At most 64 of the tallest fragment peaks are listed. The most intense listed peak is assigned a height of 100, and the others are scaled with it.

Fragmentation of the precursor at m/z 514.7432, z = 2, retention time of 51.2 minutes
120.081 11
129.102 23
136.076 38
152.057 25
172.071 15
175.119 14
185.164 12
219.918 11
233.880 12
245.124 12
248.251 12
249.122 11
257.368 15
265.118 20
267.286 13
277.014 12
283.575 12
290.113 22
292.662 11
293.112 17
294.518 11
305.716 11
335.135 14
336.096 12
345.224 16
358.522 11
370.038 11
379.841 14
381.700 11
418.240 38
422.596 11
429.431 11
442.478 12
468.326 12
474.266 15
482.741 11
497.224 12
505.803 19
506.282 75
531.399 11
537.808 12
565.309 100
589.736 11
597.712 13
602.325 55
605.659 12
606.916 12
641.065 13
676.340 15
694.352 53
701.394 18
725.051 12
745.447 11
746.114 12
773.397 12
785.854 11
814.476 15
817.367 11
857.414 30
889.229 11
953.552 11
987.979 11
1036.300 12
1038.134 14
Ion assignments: y1 at 175.119, y4 at 418.240, y5 at 565.309, y6 at 694.352, y7 at 857.414, b2 at 172.071, b3 at 335.135, y2-NH3 at 245.124, y6-H2O at 676.340, imm(F) at 120.081, imm(Y) at 136.076
Ranked matches:
#1 GNYEFGVSR	0.99
Mods: none
Chemical formula: C45H65N13O15
Theoretical neutral mass: 1027.4723 Da
Mass error: -0.4 ppm
Matched intensity: 30%
Bond coverage: 5 of 8
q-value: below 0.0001
Protein: Uncharacterized protein (CHLRE_07g342200v5, A8ITN7)
Protein's organism: Chlamydomonas reinhardtii
Residues the ladder does not order: G1-N2, G6-S8

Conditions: The sample material stems from Chlamydomonas reinhardtii. Digestion of the proteins employed trypsin. Recorded on Orbitrap Fusion.